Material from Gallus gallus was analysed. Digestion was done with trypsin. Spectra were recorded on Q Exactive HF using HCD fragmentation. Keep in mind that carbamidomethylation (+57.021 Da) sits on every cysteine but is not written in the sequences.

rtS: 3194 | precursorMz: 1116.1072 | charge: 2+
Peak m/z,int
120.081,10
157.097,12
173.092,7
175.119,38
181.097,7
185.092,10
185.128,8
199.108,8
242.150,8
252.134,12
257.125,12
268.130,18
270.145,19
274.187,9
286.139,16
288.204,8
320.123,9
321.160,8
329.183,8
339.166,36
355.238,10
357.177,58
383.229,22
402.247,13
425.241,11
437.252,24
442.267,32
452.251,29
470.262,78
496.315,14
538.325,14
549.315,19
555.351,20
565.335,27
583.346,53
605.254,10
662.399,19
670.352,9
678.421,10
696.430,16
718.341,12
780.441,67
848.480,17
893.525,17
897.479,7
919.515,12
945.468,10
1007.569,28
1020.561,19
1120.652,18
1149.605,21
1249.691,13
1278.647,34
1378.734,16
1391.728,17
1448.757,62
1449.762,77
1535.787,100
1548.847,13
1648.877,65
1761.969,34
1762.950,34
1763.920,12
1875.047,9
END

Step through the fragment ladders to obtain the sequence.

Precursor (2+) at m/z 1116.1072: neutral mass 2230.200 Da.

y ladder from the C-terminus, baseline water + proton = 19.018:
y1 175.119: +156.101 = R
y2 288.204: +113.085 = L/I
y3 402.247: +114.043 = N
y4 549.315: +147.068 = F
y5 662.399: +113.084 = L/I
y6 848.480: +186.081 = W
y7 919.515: +71.035 = A
y8 1020.561: +101.046 = T
y9 1149.605: +129.044 = E
y10 1278.647: +129.042 = E
y11 1391.728: +113.081 = L/I
y12 1448.757: +57.029 = G
y13 1535.787: +87.030 = S
y14 1648.877: +113.090 = L/I
y15 1761.969: +113.092 = L/I
y16 1875.047: +113.078 = L/I
Gap from the last y ion to MH+: 356.16 = residues not identified by this step

The b ions, taken from the N-terminus, build up from a proton (1.007):
b2 185.092: +184.085 = a gap consistent with P + S
b3 286.139: +101.047 = T
b4 357.177: +71.038 = A
b5 470.262: +113.085 = L/I
b6 583.346: +113.084 = L/I
b7 696.430: +113.084 = L/I

Together the steps give <gap 184.085>TALLLSGLEETAWLFNLR, with each open stretch written as its mass. L is written for L/I.

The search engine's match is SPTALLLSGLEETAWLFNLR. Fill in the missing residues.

SP weighs 184.085, for the gap of 184.085.
Peptide mass: 2230.200 Da (calculated).

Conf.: 99%
Annotation: y1+ at 175.119 | y2+ at 288.204 | y3+ at 402.247 | y4+ at 549.315 | y5+ at 662.399 | y6+ at 848.480 | y7+ at 919.515 | y8+ at 1020.561 | y9+ at 1149.605 | y10+ at 1278.647 | y11+ at 1391.728 | y12+ at 1448.757 | y13+ at 1535.787 | y14+ at 1648.877 | y15+ at 1761.969 | y16+ at 1875.047 | b2+ at 185.092 | b3+ at 286.139 | b4+ at 357.177 | b5+ at 470.262 | b6+ at 583.346 | b7+ at 696.430 | b3-H2O+ at 268.130 | b4-H2O+ at 339.166 | b5-H2O+ at 452.251 | b6-H2O+ at 565.335 | b7-H2O+ at 678.421 | a2+ at 157.097 | a4+ at 329.183 | a5+ at 442.267 | a6+ at 555.351 | int TA at 173.092 | int PT-H2O at 181.097 | int AL at 185.128 | int PT at 199.108 | int PTA-H2O at 252.134 | int PTA at 270.145 | int PTAL at 383.229 | int PTALL at 496.315 | imm(F) at 120.081 | y12+ 13C at 1449.762